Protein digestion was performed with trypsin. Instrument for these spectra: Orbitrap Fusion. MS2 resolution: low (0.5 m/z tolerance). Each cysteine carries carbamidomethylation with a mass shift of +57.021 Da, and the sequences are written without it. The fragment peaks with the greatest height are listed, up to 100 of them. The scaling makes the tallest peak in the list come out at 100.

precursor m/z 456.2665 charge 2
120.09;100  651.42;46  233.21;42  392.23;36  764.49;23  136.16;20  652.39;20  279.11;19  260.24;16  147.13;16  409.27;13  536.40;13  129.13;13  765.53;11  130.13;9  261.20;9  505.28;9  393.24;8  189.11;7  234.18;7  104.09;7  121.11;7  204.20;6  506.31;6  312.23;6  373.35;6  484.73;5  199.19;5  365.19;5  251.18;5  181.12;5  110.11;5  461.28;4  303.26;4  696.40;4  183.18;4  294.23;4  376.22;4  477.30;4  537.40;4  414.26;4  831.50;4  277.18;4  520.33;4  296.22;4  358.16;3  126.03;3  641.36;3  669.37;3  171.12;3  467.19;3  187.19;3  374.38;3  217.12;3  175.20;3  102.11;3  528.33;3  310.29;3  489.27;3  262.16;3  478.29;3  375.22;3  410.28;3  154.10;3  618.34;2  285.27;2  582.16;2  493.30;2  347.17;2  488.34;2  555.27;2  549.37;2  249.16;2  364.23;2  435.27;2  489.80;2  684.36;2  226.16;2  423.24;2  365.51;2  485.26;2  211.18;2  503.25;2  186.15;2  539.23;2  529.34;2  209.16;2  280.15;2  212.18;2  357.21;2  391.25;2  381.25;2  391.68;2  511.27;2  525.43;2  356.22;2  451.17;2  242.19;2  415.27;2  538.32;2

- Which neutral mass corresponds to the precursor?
  From (m/z − 1.00728) × 2 we get 910.518 Da.

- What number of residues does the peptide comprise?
  It contains 7 residues.

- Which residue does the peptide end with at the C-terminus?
  It is lysine (K).

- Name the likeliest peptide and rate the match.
  FLDYLIK (0.99)

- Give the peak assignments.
  129.13: y1-18
136.16: imm(Y)
147.13: y1
233.21: a2
242.19: y2-18
260.24: y2
261.20: b2
358.16: b3-18
373.35: y3
376.22: b3
536.40: y4
537.40: y4 M+1
539.23: b4
651.42: y5
652.39: b5
764.49: y6